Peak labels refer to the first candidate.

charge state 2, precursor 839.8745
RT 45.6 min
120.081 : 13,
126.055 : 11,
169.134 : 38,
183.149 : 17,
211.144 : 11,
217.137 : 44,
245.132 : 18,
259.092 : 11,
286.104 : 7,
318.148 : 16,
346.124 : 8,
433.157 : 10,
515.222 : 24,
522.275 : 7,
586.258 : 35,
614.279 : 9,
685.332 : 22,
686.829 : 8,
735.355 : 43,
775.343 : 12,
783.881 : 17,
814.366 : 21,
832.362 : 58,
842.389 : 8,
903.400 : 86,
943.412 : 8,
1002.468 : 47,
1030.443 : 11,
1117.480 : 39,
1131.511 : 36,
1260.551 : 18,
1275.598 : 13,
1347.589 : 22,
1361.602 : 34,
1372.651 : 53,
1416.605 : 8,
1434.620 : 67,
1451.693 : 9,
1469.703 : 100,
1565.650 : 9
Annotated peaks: 318.148 -> y3+ | 775.343 -> y7+ | 832.362 -> y8+ | 903.400 -> y9+ | 1002.468 -> y10+ | 1131.511 -> y11+ | 1260.551 -> y12+ | 1347.589 -> y13+ | 1434.620 -> y14+ | 1565.650 -> y15+ | 245.132 -> b2+ | 1361.602 -> b13+ | 1416.605 -> y14-H2O+ | 943.412 -> b10-H2O+ | 217.137 -> a2+ | 259.092 -> int EE | 346.124 -> int SEE | 433.157 -> int SSEE
Top hit: IMSSEEVAGGREDPMA (almost certain, 99%)
Mods: none
Elemental formula: C67H111N19O27S2
Precursor mass error: +0.4 ppm
Protein: Ameloblastin (AMBN, Q9NP70)
Protein positions: 259-274
Taxon: Homo sapiens
Precursor neutral mass: 1677.734 Da
Order taken from the database: G10-D13, P14-A16

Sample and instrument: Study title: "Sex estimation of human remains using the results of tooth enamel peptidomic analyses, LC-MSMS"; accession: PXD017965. Sample from Homo sapiens. Experimental condition: material: tooth enamel (archaeological remains). Enzyme: none (no digestion step). The measurements were made on Q Exactive.